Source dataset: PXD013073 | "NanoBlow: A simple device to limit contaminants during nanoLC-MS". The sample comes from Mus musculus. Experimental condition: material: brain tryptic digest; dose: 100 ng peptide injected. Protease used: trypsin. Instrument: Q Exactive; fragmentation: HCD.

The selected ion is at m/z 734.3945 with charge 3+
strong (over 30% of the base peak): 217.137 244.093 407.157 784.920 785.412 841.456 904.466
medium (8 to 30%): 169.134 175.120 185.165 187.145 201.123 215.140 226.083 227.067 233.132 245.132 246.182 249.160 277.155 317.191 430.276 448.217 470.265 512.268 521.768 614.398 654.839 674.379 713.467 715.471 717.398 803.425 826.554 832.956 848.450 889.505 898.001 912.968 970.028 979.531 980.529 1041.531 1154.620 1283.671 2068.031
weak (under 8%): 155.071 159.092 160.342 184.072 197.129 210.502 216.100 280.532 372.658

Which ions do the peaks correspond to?
m/z 175.120: y1
m/z 187.145: internal-LT-CO
m/z 197.129: internal-LT-H2O
m/z 215.140: internal-LT
m/z 216.100: a2
m/z 226.083: b2-H2O
m/z 227.067: b2-NH3
m/z 244.093: b2
m/z 249.160: internal-YL-CO
m/z 277.155: internal-YL
m/z 407.157: b3
m/z 448.217: y4
m/z 512.268: y9-H2O^2
m/z 674.379: y6
m/z 784.920: y14^2
m/z 785.412: y7-H2O
m/z 803.425: y7
m/z 832.956: y15-NH3^2
m/z 841.456: y15^2
m/z 898.001: y16^2
m/z 904.466: y8
m/z 979.531: y17^2
m/z 1041.531: y9
m/z 1154.620: y10
m/z 1283.671: y11

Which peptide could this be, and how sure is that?
DQYLLTALELHTELLESGR
Chance of being right: 0.99
Also possible: none in contention

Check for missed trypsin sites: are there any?
No missed cleavages.

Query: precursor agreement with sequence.
m/z (calc) = 734.3865; error = +10.9 ppm.

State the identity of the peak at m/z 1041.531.
m/z: 1041.531 | Ion: y9 | Description: the last 9 residues (HTELLESGR), charge 1+